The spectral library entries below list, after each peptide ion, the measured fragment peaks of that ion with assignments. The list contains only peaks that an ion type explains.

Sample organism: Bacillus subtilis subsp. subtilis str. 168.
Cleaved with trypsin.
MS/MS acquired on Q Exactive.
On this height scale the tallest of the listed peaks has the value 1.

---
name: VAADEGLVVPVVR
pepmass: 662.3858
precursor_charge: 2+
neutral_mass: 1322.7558
mass_to_charge: [143.1178,171.1131,175.1190,187.0713,242.1501,245.0759,258.1087,302.0998,357.1776,415.1833,470.3093,569.3777,668.4446,781.5247,838.5533,1082.6115,1153.6649]
intensity: [0.55,1.00,0.16,0.28,0.14,0.21,0.07,0.17,0.19,0.12,0.96,0.63,0.95,0.19,0.78,0.29,0.17]
ann: ["a2","b2","y1","internal AD","b3","internal DE","internal AAD","internal DEG","b4","internal DEGL","y4","y5","y6","y7","y8","y10","y11"]
P(correct): 99%